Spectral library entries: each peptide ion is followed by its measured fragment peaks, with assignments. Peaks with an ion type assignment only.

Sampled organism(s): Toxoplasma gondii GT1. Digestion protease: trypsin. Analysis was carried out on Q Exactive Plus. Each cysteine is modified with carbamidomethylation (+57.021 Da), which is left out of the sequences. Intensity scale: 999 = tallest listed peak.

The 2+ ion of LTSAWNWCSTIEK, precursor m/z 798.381
129.10 | 349 y1-H2O; 130.09 | 109 y1-NH3; 147.11 | 275 y1; 159.09 | 867 W immonium; 187.14 | 789 a2; 197.13 | 415 b2-H2O
215.14 | 514 b2; 258.12 | 66 int. AW; 258.14 | 321 y2-H2O; 276.16 | 305 y2; 284.16 | 577 b3-H2O; 301.13 | 220 int. WN
345.16 | 87 int. SAW; 355.20 | 254 b4-H2O; 389.24 | 240 y3; 490.28 | 111 y4; 577.32 | 444 y5; 603.77 | 107 y9-NH3^2
612.28 | 71 y9^2; 737.35 | 640 y6; 789.87 | 92 prec-NH3^2; 923.43 | 831 y7; 1037.47 | 999 y8; 1223.55 | 587 y9
1294.59 | 98 y10; 1381.62 | 379 y11
Match confidence: 0.99

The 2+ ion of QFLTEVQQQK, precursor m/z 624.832
101.07 | 486 a1; 120.08 | 310 F immonium; 129.10 | 915 y1-H2O; 130.09 | 271 y1-NH3; 147.11 | 447 y1; 187.14 | 96 int. LT-CO
197.13 | 166 int. LT-H2O; 215.14 | 103 int. LT; 228.13 | 82 int. VQ; 248.14 | 864 a2; 257.12 | 94 int. QQ; 257.16 | 194 y2-H2O
258.12 | 730 b2-H2O; 258.14 | 139 y2-NH3; 259.11 | 113 b2-NH3; 275.17 | 113 y2; 276.13 | 575 b2; 371.21 | 238 b3-H2O
372.19 | 261 b3-NH3; 385.22 | 285 y3-H2O; 386.21 | 358 y3-NH3; 389.22 | 325 b3; 403.23 | 256 y3; 473.24 | 93 b4-NH3
514.26 | 276 y4-NH3; 531.28 | 322 y4; 601.30 | 278 b5-H2O; 615.83 | 885 prec-H2O^2; 630.36 | 761 y5; 759.40 | 546 y6
828.42 | 185 b7-H2O; 860.45 | 999 y7; 973.53 | 622 y8
Match confidence: 0.99

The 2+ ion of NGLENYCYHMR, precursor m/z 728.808
102.06 | 103 E immonium; 133.04 | 91 C(cam) immonium; 136.07 | 40 Y immonium; 143.12 | 95 int. GL-CO; 144.08 | 165 a2; 171.11 | 82 int. GL
172.07 | 999 b2; 175.12 | 369 y1; 226.08 | 40 int. EN-H2O; 243.13 | 80 int. LE; 244.09 | 103 int. EN; 257.16 | 111 a3
267.14 | 82 b3-H2O; 268.13 | 223 b3-NH3; 285.15 | 652 b3; 306.16 | 334 y2; 414.20 | 97 b4; 443.22 | 402 y3
511.21 | 74 b5-NH3; 522.21 | 74 y7^2; 577.73 | 165 y8-H2O^2; 578.22 | 73 y8-NH3^2; 586.73 | 88 y8^2; 606.28 | 375 y4
643.27 | 70 y9^2; 671.78 | 39 y10^2; 674.27 | 40 b6-NH3; 720.30 | 196 prec-NH3^2; 749.28 | 70 y5-NH3; 766.31 | 795 y5
929.36 | 537 y6; 1043.41 | 819 y7; 1154.43 | 96 y8-H2O; 1155.44 | 208 y8-NH3; 1172.46 | 927 y8; 1285.52 | 39 y9
Match confidence: 0.99

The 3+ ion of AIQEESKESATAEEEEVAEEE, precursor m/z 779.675
171.11 | 45 int. VA; 173.09 | 82 int. AT; 185.13 | 118 b2; 201.09 | 276 int. AE; 258.11 | 63 int. QE; 259.09 | 999 y2-H2O
277.10 | 209 y2; 300.15 | 56 int. EVA; 312.12 | 29 int. AEE-H2O; 313.19 | 122 b3; 330.13 | 156 int. AEE; 358.16 | 26 int. EEV
387.15 | 46 int. QEE; 388.13 | 230 y3-H2O; 429.20 | 51 int. EEVA; 442.23 | 69 b4; 459.17 | 81 y4-H2O; 477.19 | 27 y4
517.18 | 27 int. EEEE; 558.24 | 26 y5-H2O; 571.28 | 109 b5; 578.77 | 44 b11-H2O^2; 614.29 | 89 b12-H2O^2; 658.31 | 60 b6
678.81 | 44 b13-H2O^2; 687.28 | 61 y6-H2O; 687.82 | 61 b13^2; 688.33 | 63 b13^2 iso1; 743.33 | 61 b14-H2O^2; 752.35 | 72 b14^2
807.86 | 55 b15-H2O^2; 816.86 | 53 b15^2; 872.38 | 54 b16-H2O^2; 881.39 | 52 b16^2; 915.43 | 109 b8; 1002.47 | 70 b9
1055.50 | 56 b10-H2O; 1073.51 | 118 b10; 1156.55 | 53 b11-H2O; 1174.55 | 96 b11; 1227.59 | 48 b12-H2O; 1245.59 | 77 b12
1374.64 | 64 b13
Match confidence: 0.99